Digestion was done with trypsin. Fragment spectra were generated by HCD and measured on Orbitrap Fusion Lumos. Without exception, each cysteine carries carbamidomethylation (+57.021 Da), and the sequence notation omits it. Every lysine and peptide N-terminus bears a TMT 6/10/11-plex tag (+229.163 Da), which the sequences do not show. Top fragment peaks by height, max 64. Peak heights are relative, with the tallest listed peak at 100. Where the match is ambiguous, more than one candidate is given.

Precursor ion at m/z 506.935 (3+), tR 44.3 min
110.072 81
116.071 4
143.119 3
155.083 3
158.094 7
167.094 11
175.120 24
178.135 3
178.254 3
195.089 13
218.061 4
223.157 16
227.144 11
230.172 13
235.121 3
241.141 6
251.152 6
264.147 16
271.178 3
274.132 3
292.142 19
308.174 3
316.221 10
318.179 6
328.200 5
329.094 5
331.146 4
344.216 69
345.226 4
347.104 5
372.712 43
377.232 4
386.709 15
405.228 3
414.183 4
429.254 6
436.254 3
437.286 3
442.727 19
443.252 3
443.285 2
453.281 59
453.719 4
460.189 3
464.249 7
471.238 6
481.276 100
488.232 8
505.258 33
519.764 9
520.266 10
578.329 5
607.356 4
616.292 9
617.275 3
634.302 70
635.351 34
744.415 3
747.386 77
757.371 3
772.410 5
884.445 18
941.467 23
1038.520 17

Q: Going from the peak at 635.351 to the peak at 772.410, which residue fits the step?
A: The gap comes to 137.059. The residue that fits is histidine (H), residue mass 137.059.

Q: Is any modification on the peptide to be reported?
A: No, there is none to report.

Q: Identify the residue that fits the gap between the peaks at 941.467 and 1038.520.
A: Difference 97.053, in line with proline (P) (residue mass 97.053).

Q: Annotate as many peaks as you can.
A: [(175.120, "y1+ +R"), (345.226, "y3+ +GI"), (505.258, "y4+ +C"), (634.302, "y5+ +E"), (747.386, "y6+ +I"), (884.445, "y7+ +H"), (442.727, "y7++"), (941.467, "y8+ +G"), (471.238, "y8++"), (1038.520, "y9+ +P"), (519.764, "y9++"), (344.216, "b1+ +N"), (481.276, "b2+ +H"), (241.141, "b2++"), (578.329, "b3+ +P"), (635.351, "b4+ +G"), (318.179, "b4++"), (772.410, "b5+ +H"), (386.709, "b5++"), (443.252, "b6++ +I"), (158.094, "y1-NH3+"), (271.178, "y2-NH3+"), (328.200, "y3-NH3+"), (488.232, "y4-NH3+"), (617.275, "y5-NH3+"), (464.249, "b2-NH3+"), (316.221, "a1+"), (453.281, "a2+"), (607.356, "a4+"), (744.415, "a5+"), (155.083, "internal-PG"), (167.094, "internal-GH-CO"), (195.089, "internal-GH"), (218.061, "internal-CG"), (223.157, "internal-HI-CO"), (235.121, "internal-HP"), (251.152, "internal-HI"), (292.142, "internal-HPG"), (308.174, "internal-GHI"), (329.094, "internal-ECG-H2O"), (331.146, "internal-CGI"), (347.104, "internal-ECG"), (405.228, "internal-PGHI"), (460.189, "internal-IECG"), (110.072, "imm(H)"), (230.172, "tag ion"), (520.266, "y9++ M+1")]

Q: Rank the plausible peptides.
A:
1. NHPGHIECGIR (very high)

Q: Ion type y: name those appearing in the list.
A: y1, y3, y4, y5, y6, y7, y8 and y9.